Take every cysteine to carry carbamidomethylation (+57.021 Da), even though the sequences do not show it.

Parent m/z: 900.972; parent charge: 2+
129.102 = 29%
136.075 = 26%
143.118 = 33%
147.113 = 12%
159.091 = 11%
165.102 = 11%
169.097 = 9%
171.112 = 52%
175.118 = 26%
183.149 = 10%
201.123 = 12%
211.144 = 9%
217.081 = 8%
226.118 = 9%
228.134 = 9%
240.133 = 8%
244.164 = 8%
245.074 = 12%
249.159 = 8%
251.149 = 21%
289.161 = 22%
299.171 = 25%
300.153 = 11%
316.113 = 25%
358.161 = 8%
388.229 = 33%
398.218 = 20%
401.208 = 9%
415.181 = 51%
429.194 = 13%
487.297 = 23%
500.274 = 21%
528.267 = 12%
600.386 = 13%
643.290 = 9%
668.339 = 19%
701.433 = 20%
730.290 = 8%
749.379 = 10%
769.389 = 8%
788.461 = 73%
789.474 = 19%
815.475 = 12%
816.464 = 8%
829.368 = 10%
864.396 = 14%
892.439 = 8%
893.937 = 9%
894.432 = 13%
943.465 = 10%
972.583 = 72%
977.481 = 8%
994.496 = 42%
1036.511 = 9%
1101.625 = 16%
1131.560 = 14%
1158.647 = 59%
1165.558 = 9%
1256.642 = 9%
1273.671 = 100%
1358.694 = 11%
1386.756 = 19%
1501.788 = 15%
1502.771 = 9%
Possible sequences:
1) VAEDIDGEALSTLVVNR, 99%
Modified residues: none; Formula: C76H129N21O29; Theoretical neutral mass: 1799.9265 Da; Intensity explained: 60%; From protein: Heat shock protein 60 (100114031, A0A7M7G1E7); Protein positions: 271-287; Taxon: Nasonia vitripennis; Precursor neutral mass: 1799.929 Da; Peptide ends: one end was not made by the enzyme
Peak identities: 1273.671: y12, 788.461: y7, 972.583: y9, 1158.647: y11, 171.112: b2, 415.181: b4, 143.118: a2, 388.229: y3, 175.118: y1, 316.113: internal AED, 487.297: y4, 289.161: y2, 500.274: a5, 701.433: y6, 1386.756: y13, 1101.625: y10, 1501.788: y14, 429.194: internal AEDI, 600.386: y5, 528.267: b5, 201.123: internal LS, 300.153: b3, 1256.642: y12-NH3, 643.290: b6, 358.161: internal EDI

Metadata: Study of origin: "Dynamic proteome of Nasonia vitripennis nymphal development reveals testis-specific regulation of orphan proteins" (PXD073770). Sample source (organism): Nasonia vitripennis. Digestion: trypsin. Analysis was carried out on Q Exactive HF.